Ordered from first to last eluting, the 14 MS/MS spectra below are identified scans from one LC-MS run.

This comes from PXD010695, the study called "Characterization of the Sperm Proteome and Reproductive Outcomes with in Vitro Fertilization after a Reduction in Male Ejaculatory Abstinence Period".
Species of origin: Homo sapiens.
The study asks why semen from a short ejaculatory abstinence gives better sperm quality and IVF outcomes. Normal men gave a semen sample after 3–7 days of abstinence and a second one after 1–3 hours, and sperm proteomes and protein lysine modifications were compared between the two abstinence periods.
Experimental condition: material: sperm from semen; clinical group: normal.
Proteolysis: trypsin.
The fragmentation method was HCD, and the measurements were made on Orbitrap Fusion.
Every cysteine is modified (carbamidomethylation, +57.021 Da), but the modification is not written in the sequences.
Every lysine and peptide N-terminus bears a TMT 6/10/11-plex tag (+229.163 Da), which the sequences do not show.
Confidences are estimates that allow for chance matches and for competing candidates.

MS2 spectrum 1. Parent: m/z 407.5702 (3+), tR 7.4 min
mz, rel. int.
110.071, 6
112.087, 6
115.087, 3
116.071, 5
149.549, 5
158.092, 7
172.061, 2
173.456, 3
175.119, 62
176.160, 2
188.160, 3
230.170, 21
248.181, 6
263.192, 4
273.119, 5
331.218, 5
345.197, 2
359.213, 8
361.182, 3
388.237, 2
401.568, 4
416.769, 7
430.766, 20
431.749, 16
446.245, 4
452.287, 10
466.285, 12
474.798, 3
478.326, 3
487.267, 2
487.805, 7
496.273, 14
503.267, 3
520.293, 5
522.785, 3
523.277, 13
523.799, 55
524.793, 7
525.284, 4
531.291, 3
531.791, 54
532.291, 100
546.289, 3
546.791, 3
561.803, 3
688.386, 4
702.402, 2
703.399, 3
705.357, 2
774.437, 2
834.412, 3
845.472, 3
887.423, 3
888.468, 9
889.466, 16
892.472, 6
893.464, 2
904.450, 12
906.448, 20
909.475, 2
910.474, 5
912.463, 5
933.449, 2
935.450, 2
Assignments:
* 175.119 = y1 +R
* 361.182 = y3 +AD
* 388.237 = y5^2+ +GK
* 431.749 = y6^2+ +S
* 359.213 = b1 +E
* 446.245 = b2 +S
* 503.267 = b3 +G
* 430.766 = b4^2+ +K
* 466.285 = b5^2+ +A
* 523.799 = b6^2+ +D
* 158.092 = y1-17
* 273.119 = y2-17
* 845.472 = y6-17
* 331.218 = a1
* 401.568 = p-18^3+
* 112.087 = immonium R-17
* 230.170 = cleaved tag
Plausible peptides:
1. ESGKADR - 0.99
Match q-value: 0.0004 | Precursor neutral mass: 1219.689 Da

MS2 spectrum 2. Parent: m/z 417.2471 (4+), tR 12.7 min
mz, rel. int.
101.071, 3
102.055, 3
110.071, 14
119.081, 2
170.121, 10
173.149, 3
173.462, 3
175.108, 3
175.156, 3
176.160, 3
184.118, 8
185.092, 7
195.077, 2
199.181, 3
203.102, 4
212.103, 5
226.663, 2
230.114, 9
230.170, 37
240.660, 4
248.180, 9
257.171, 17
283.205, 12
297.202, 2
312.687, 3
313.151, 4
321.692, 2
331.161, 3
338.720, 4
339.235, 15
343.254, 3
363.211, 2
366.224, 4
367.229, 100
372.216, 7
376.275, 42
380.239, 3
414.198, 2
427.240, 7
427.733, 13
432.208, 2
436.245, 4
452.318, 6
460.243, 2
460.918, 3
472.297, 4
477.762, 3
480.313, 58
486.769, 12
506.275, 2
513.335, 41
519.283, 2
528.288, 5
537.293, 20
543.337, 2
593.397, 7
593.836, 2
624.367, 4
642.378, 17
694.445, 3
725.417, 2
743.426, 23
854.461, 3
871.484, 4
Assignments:
* 376.275 = y1 +K
* 513.335 = y2 +H
* 257.171 = y2^2+
* 642.378 = y3 +E
* 321.692 = y3^2+
* 743.426 = y4 +T
* 372.216 = y4^2+
* 871.484 = y5 +Q
* 436.245 = y5^2+
* 486.769 = y6^2+ +T
* 537.293 = y7^2+ +T
* 593.836 = y8^2+ +I
* 367.229 = b1 +H
* 184.118 = b1^2+
* 480.313 = b2 +L
* 240.660 = b2^2+
* 593.397 = b3 +I
* 297.202 = b3^2+
* 694.445 = b4 +T
* 624.367 = y3-18
* 312.687 = y3-18^2+
* 725.417 = y4-18
* 363.211 = y4-18^2+
* 854.461 = y5-17
* 427.240 = y5-18^2+
* 427.733 = y5-17^2+
* 477.762 = y6-18^2+
* 528.288 = y7-18^2+
* 338.720 = b4-18^2+
* 339.235 = a1
* 452.318 = a2
* 175.108 = internal TT-28
* 185.092 = internal TT-18
* 203.102 = internal TT
* 212.103 = internal TQ-18
* 230.114 = internal TQ
* 313.151 = internal TTQ-18
* 331.161 = internal TTQ
* 432.208 = internal TTQT
* 101.071 = immonium Q
* 102.055 = immonium E
* 110.071 = immonium H
* 230.170 = cleaved tag
Plausible peptides:
1. HLITTQTEHK - 0.99
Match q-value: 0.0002 | Precursor neutral mass: 1664.959 Da

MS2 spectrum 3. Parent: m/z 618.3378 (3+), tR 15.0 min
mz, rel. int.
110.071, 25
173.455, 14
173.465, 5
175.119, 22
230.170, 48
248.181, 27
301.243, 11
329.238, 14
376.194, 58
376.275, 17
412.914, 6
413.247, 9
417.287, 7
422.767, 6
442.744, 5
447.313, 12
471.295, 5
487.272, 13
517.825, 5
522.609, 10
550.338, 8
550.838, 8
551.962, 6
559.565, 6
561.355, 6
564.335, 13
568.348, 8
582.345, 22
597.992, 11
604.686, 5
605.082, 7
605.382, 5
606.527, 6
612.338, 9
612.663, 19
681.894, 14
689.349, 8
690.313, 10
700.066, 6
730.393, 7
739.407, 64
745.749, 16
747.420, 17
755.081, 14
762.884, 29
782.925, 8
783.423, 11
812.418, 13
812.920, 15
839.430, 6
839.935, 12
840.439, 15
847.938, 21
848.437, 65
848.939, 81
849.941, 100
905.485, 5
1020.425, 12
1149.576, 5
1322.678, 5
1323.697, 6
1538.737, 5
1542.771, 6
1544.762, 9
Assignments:
* 175.119 = y1 +R
* 376.194 = y3 +SN
* 690.313 = y6 +AQD
* 1020.425 = y10
* 689.349 = y11^2+ +K
* 762.884 = y12^2+ +F
* 329.238 = b1 +V
* 417.287 = b3^2+ +FK
* 517.825 = b6^2+ +GGS
* 582.345 = b7^2+ +E
* 681.894 = b9^2+ +AQ
* 739.407 = b10^2+ +D
* 782.925 = b11^2+ +S
* 839.935 = b12^2+ +N
* 301.243 = a1
* 612.338 = p-18^3+
* 612.663 = p-17^3+
* 230.170 = cleaved tag
* 783.423 = b11^2+ isotope
* 840.439 = b12^2+ isotope
Plausible peptides:
1. VFKGGSEAQDSNR - 0.99
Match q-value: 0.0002 | Precursor neutral mass: 1851.992 Da

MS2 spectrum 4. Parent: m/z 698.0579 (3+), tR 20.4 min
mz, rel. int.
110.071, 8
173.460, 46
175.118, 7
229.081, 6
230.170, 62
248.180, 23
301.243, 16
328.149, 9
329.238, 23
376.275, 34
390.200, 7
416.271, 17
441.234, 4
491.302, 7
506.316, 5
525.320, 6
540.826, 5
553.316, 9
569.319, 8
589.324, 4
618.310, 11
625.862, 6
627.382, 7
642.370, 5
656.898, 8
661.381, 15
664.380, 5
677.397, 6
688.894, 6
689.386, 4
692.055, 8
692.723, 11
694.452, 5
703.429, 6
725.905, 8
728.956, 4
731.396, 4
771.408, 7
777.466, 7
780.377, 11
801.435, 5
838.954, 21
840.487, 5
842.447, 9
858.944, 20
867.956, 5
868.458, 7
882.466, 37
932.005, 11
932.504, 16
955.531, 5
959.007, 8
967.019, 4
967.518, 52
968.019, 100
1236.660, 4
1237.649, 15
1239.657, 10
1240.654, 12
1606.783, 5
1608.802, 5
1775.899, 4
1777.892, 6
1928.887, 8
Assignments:
* 376.275 = y1 +K
* 491.302 = y2 +D
* 780.377 = y4 +CE
* 569.319 = y5^2+ +K
* 625.862 = y6^2+ +I
* 661.381 = y7^2+ +A
* 725.905 = y8^2+ +E
* 838.954 = y10^2+ +PE
* 882.466 = y11^2+ +S
* 329.238 = b1 +V
* 416.271 = b2 +S
* 642.370 = b4 +PE
* 771.408 = b5 +E
* 842.447 = b6 +A
* 955.531 = b7 +I
* 656.898 = b8^2+ +K
* 801.435 = b10^2+ +CE
* 858.944 = b11^2+ +D
* 301.243 = a1
* 692.055 = p-18^3+
* 230.170 = cleaved tag
Plausible peptides:
1. VSPEEAIKCEDK - 0.99
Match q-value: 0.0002 | Precursor neutral mass: 2091.152 Da

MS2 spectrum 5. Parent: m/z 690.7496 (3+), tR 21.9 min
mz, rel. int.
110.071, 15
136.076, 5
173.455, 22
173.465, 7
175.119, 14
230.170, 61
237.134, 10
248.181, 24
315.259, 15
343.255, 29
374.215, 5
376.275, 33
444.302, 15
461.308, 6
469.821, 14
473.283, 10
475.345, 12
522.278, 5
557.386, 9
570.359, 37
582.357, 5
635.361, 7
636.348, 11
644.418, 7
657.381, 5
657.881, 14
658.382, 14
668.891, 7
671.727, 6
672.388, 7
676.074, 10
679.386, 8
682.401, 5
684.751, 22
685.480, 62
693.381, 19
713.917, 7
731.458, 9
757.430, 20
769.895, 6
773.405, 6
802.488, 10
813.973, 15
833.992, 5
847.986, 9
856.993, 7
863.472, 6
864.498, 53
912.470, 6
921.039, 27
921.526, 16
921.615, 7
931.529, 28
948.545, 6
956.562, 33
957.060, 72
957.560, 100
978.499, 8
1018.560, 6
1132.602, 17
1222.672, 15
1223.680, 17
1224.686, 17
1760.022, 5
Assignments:
* 376.275 = y1 +K
* 475.345 = y2 +V
* 685.480 = y4 +PI
* 469.821 = y6^2+ +PR
* 570.359 = y8^2+ +SN
* 713.917 = y11^2+ +SAE
* 757.430 = y12^2+ +S
* 813.973 = y13^2+ +L
* 864.498 = y14^2+ +T
* 343.255 = b1 +L
* 444.302 = b2 +T
* 557.386 = b3 +L
* 644.418 = b4 +S
* 802.488 = b6 +SA
* 931.529 = b7 +E
* 1018.560 = b8 +S
* 1132.602 = b9 +N
* 693.381 = b11^2+ +PR
* 847.986 = b14^2+ +PIV
* 921.615 = y6-17
* 461.308 = y6-17^2+
* 315.259 = a1
* 684.751 = p-18^3+
* 230.170 = cleaved tag
Plausible peptides:
1. LTLSSAESNPRPIVK - 0.99
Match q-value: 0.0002 | Precursor neutral mass: 2069.227 Da

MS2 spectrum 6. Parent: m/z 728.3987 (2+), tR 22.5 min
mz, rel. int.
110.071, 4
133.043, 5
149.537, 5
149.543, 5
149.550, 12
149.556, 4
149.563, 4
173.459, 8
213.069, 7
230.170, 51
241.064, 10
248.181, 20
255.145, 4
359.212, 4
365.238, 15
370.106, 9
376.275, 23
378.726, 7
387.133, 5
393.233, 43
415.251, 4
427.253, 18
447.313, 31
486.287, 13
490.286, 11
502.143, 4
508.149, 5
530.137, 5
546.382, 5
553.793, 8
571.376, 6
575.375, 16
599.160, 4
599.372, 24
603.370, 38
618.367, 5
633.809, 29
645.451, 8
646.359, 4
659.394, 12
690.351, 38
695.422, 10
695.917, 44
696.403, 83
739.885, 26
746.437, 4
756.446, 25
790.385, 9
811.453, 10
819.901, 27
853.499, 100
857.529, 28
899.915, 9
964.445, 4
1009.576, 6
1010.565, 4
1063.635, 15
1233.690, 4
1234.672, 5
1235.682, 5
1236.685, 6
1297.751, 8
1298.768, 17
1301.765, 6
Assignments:
* 376.275 = y1 +K
* 1010.565 = y6
* 359.212 = b1 +E
* 646.359 = b4 +SSI
* 746.437 = y4-64
* 618.367 = a4
* 696.403 = p-64^2+
* 230.170 = cleaved tag
Plausible peptides:
1. ESSIM(ox)WTK - 0.90
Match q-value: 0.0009 | Precursor neutral mass: 1454.783 Da

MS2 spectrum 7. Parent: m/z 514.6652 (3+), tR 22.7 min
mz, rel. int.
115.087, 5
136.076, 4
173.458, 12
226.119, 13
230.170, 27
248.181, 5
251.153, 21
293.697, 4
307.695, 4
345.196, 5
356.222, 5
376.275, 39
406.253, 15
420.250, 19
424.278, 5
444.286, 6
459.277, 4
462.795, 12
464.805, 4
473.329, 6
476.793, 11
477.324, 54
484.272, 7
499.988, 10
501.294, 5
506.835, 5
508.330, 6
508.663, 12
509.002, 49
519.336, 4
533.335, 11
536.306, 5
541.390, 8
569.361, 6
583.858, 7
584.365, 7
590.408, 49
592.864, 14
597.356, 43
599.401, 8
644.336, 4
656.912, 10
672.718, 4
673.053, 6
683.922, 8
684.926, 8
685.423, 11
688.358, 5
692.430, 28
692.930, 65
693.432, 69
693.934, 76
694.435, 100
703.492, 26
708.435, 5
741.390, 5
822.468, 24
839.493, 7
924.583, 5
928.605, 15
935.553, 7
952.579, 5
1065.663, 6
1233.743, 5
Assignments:
* 376.275 = y1 +K
* 477.324 = y2 +T
* 590.408 = y3 +L
* 703.492 = y4 +I
* 928.605 = y6 +PQ
* 464.805 = y6^2+
* 599.401 = y8^2+ +RI
* 345.196 = b1 +D
* 501.294 = b2 +R
* 251.153 = b2^2+
* 307.695 = b3^2+ +I
* 356.222 = b4^2+ +P
* 839.493 = b5 +Q
* 420.250 = b5^2+
* 952.579 = b6 +I
* 476.793 = b6^2+
* 1065.663 = b7 +L
* 533.335 = b7^2+
* 583.858 = b8^2+ +T
* 484.272 = b2-17
* 597.356 = b3-17
* 822.468 = b5-17
* 935.553 = b6-17
* 924.583 = a6
* 508.663 = p-18^3+
* 226.119 = internal PQ
* 230.170 = cleaved tag
* 584.365 = b8^2+ isotope
Plausible peptides:
1. DRIPQILTK - 0.99
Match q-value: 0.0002 | Precursor neutral mass: 1540.974 Da

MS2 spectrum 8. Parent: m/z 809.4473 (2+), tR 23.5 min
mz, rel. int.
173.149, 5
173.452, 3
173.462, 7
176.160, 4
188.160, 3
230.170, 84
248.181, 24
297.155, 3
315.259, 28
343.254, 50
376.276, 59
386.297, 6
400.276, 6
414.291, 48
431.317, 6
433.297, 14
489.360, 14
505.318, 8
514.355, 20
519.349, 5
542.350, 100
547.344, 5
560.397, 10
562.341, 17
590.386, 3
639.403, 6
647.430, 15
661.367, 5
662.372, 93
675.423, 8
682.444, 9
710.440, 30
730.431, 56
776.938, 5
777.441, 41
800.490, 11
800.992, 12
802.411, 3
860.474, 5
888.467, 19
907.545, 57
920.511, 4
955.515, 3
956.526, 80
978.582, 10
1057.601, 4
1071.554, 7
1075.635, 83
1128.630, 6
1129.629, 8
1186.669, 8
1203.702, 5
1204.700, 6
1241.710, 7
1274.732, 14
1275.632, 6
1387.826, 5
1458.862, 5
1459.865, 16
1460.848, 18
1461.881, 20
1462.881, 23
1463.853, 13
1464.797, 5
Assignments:
* 376.276 = y1 +K
* 505.318 = y2 +E
* 730.431 = y4 +PQ
* 956.526 = y6 +PE
* 1071.554 = y7 +D
* 1275.632 = y9 +GF
* 343.254 = b1 +I
* 400.276 = b2 +G
* 547.344 = b3 +F
* 662.372 = b4 +D
* 888.467 = b6 +PE
* 315.259 = a1
* 519.349 = a3
* 860.474 = a6
* 230.170 = cleaved tag
Plausible peptides:
1. IGFDPEPQEK - 0.99
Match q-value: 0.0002 | Precursor neutral mass: 1616.880 Da
Likely also present: LAQPAPYSAIK/2 at m/z 808.99, with b2 414.291, y2 489.360, b3 542.350, y3 560.397, b4 639.403, y4 647.430, b5 710.440, y6 907.545, y7 978.582, y8 1075.635, b9 1128.630, b10 1241.710, y10 1274.732

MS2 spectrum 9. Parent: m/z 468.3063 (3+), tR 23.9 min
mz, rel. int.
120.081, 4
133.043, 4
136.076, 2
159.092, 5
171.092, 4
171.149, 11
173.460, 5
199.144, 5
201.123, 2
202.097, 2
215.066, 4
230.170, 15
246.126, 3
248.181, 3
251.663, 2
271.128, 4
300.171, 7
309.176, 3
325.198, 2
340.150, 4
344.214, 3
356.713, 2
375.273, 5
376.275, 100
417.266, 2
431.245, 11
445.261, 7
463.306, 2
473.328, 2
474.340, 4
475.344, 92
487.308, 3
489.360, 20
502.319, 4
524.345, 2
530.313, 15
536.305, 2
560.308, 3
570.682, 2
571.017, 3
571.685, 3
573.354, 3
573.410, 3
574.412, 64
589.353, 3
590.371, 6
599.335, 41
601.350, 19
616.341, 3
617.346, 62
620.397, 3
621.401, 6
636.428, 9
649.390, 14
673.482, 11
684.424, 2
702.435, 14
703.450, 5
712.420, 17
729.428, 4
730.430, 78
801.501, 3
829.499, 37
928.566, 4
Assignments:
* 376.275 = y1 +K
* 475.344 = y2 +V
* 574.412 = y3 +V
* 673.482 = y4 +V
* 344.214 = b1 +N
* 431.245 = b2 +S
* 530.313 = b3 +V
* 617.346 = b4 +S
* 730.430 = b5 +L
* 829.499 = b6 +V
* 928.566 = b7 +V
* 599.335 = b4-18
* 712.420 = b5-18
* 502.319 = a3
* 589.353 = a4
* 702.435 = a5
* 801.501 = a6
* 171.149 = internal VV-28
* 199.144 = internal VV
* 201.123 = internal SL
* 230.170 = cleaved tag
Plausible peptides:
1. NSVSLVVVK - 0.99
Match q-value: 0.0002 | Precursor neutral mass: 1401.897 Da

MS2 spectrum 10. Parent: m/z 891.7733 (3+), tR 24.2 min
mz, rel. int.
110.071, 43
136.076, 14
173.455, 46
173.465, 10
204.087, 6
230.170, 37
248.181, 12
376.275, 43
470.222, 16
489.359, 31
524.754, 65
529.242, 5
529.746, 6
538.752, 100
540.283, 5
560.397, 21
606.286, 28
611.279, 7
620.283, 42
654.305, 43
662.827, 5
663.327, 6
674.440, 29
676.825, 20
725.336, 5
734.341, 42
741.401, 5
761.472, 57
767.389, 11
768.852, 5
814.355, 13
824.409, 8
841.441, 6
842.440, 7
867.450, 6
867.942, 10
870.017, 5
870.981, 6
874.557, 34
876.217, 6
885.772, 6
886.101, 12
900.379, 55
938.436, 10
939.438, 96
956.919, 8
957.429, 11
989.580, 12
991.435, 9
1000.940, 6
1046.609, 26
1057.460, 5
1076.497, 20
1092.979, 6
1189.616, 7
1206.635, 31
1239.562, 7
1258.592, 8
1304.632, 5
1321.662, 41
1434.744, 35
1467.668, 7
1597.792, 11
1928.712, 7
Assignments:
* 376.275 = y1 +K
* 489.359 = y2 +L
* 560.397 = y3 +A
* 674.440 = y4 +N
* 761.472 = y5 +S
* 874.557 = y6 +L
* 989.580 = y7 +D
* 1046.609 = y8 +G
* 1206.635 = y9 +C
* 1321.662 = y10 +D
* 1434.744 = y11 +L
* 867.942 = y13^2+ +HY
* 654.305 = b4
* 767.389 = b5 +L
* 824.409 = b6 +G
* 939.438 = b7 +D
* 470.222 = b7^2+
* 1076.497 = b8 +H
* 538.752 = b8^2+
* 1239.562 = b9 +Y
* 620.283 = b9^2+
* 676.825 = b10^2+ +L
* 1467.668 = b11 +D
* 734.341 = b11^2+
* 814.355 = b12^2+ +C
* 900.379 = b14^2+ +GD
* 956.919 = b15^2+ +L
* 1057.460 = b17^2+ +SN
* 1092.979 = b18^2+ +A
* 1189.616 = y9-17
* 1304.632 = y10-17
* 529.746 = b8-18^2+
* 611.279 = b9-18^2+
* 725.336 = b11-18^2+
* 991.435 = b16-18^2+
* 885.772 = p-18^3+
* 886.101 = p-17^3+
* 529.242 = internal DHYL
* 110.071 = immonium H
* 136.076 = immonium Y
* 230.170 = cleaved tag
* 957.429 = b15^2+ isotope
Plausible peptides:
1. GHDDLGDHYLDCGDLSNALK - 0.99
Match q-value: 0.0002 | Precursor neutral mass: 2672.298 Da

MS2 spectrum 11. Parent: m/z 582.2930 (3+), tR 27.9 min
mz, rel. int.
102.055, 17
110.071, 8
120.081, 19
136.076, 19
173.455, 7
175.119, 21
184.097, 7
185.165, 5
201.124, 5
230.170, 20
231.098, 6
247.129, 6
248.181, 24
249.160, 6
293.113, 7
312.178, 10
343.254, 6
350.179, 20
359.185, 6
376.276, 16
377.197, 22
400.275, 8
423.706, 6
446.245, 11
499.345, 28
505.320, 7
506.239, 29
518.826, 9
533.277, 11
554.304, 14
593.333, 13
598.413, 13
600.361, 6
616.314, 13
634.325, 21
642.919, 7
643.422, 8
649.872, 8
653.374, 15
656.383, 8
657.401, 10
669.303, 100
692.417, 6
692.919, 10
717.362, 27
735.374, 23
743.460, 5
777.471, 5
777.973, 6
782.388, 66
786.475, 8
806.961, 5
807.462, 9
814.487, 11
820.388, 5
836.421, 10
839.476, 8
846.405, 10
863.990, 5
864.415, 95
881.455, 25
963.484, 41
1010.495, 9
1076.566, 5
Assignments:
* 175.119 = y1 +R
* 377.197 = y3 +AM
* 506.239 = y4 +E
* 669.303 = y5 +Y
* 782.388 = y6 +I
* 881.455 = y7 +V
* 1010.495 = y8 +E
* 446.245 = b2 +TD
* 533.277 = b3 +S
* 634.325 = b4 +T
* 735.374 = b5 +T
* 864.415 = b6 +E
* 963.484 = b7 +V
* 1076.566 = b8 +I
* 359.185 = y3-18
* 616.314 = b4-18
* 717.362 = b5-18
* 846.405 = b6-18
* 836.421 = a6
* 231.098 = internal TE
* 293.113 = internal YE
* 102.055 = immonium E
* 136.076 = immonium Y
* 230.170 = cleaved tag
Plausible peptides:
1. TDSTTEVIYEAMR - 0.99
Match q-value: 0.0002 | Precursor neutral mass: 1743.857 Da
Likely also present: GLVVTDLKAESVVLEHR/4 at m/z 581.60, with y2 312.178, b2 400.275, b3 499.345, y4 554.304, b4 598.413, y5 653.374, b6 814.487, y7 839.476

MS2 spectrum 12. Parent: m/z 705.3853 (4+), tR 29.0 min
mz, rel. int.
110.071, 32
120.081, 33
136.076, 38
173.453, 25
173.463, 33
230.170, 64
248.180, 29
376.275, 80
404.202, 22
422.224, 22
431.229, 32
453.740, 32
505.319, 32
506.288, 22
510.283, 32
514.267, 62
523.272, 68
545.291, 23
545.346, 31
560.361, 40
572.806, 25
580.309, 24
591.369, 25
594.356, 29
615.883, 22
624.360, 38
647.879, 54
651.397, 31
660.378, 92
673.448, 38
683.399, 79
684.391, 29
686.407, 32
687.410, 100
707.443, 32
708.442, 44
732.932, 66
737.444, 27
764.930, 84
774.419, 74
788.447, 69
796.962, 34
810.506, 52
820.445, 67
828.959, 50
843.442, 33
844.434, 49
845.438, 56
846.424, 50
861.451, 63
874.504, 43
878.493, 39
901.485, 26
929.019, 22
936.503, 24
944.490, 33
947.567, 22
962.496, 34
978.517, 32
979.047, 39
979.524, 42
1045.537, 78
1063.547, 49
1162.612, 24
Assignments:
* 376.275 = y1 +K
* 624.360 = y3 +TM(ox)
* 737.444 = y4 +L
* 874.504 = y5 +H
* 506.288 = y6^2+ +H
* 647.879 = y9^2+ +GLL
* 683.399 = y10^2+ +A
* 764.930 = y11^2+ +Y
* 828.959 = y12^2+ +Q
* 878.493 = y13^2+ +V
* 929.019 = y14^2+ +T
* 545.346 = b3 +TTL
* 660.378 = b4 +D
* 774.419 = b5 +N
* 861.451 = b6 +S
* 962.496 = b7 +T
* 1063.547 = b8 +T
* 1162.612 = b9 +V
* 560.361 = y3-64
* 673.448 = y4-64
* 810.506 = y5-64
* 947.567 = y6-64
* 615.883 = y9-64^2+
* 651.397 = y10-64^2+
* 732.932 = y11-64^2+
* 796.962 = y12-64^2+
* 820.445 = y12-17^2+
* 843.442 = b6-18
* 944.490 = b7-18
* 1045.537 = b8-18
* 110.071 = immonium H
* 136.076 = immonium Y
* 230.170 = cleaved tag
Plausible peptides:
1. TTLDNSTTVQYAGLLHHLTM(ox)K - 0.99
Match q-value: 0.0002 | Precursor neutral mass: 2817.512 Da

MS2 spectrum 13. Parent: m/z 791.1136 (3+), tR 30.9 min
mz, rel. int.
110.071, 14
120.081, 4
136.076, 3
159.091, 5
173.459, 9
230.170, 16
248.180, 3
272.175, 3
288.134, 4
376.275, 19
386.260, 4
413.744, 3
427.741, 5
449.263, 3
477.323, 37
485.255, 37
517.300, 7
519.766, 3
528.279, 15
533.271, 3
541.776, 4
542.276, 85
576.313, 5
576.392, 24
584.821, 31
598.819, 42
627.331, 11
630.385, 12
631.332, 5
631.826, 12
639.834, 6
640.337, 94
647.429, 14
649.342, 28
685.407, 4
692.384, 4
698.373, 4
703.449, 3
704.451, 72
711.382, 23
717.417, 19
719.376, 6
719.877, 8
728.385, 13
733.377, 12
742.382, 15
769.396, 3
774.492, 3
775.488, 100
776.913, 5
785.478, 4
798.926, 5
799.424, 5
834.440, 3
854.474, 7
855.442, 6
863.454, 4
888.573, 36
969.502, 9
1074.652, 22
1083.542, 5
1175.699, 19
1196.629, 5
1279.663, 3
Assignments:
* 376.275 = y1 +K
* 477.323 = y2 +T
* 576.392 = y3 +V
* 647.429 = y4 +A
* 704.451 = y5 +G
* 775.488 = y6 +A
* 888.573 = y7 +I
* 1074.652 = y8 +W
* 1175.699 = y9 +T
* 386.260 = b2 +GV
* 517.300 = b3 +M
* 630.385 = b4 +L
* 717.417 = b5 +S
* 854.474 = b6 +H
* 427.741 = b6^2+
* 969.502 = b7 +D
* 485.255 = b7^2+
* 1083.542 = b8 +N
* 542.276 = b8^2+
* 1196.629 = b9 +I
* 598.819 = b9^2+
* 649.342 = b10^2+ +T
* 742.382 = b11^2+ +W
* 798.926 = b12^2+ +I
* 834.440 = b13^2+ +A
* 533.271 = b8-18^2+
* 1279.663 = b10-18
* 640.337 = b10-18^2+
* 733.377 = b11-18^2+
* 288.134 = internal TW
* 110.071 = immonium H
* 159.091 = immonium W
* 230.170 = cleaved tag
* 799.424 = b12^2+ isotope
Plausible peptides:
1. GVMLSHDNITWIAGAVTK - 0.99
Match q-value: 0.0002 | Precursor neutral mass: 2370.319 Da

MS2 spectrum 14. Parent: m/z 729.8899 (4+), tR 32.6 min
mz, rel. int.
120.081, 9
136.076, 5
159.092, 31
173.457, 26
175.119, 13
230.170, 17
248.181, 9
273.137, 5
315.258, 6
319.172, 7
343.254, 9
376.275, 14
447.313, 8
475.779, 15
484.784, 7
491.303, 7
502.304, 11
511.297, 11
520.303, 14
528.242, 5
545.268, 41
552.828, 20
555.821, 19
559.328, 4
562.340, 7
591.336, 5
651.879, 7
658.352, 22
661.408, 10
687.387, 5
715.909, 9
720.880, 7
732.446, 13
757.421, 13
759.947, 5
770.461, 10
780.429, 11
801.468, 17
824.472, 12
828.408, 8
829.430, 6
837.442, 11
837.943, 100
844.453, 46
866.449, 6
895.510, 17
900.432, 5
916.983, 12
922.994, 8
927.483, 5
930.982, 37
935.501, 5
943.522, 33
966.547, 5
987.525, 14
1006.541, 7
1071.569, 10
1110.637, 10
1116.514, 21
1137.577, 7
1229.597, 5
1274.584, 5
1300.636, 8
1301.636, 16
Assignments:
* 175.119 = y1 +R
* 319.172 = y3 +GS
* 545.268 = y5 +PE
* 273.137 = y5^2+
* 658.352 = y6 +L
* 757.421 = y7 +V
* 844.453 = y8 +S
* 943.522 = y9 +V
* 502.304 = b5^2+
* 552.828 = b6^2+ +T
* 651.879 = b8^2+ +PT
* 715.909 = b9^2+ +Q
* 780.429 = b10^2+ +E
* 837.943 = b11^2+ +D
* 930.982 = b12^2+ +W
* 987.525 = b13^2+ +L
* 528.242 = y5-17
* 829.430 = b11-17^2+
* 1071.569 = b15-18^2+
* 159.092 = immonium W
* 230.170 = cleaved tag
Plausible peptides:
1. MGLKDTPTQEDWLVSVLPEGSR - 0.90
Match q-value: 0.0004 | Precursor neutral mass: 2915.530 Da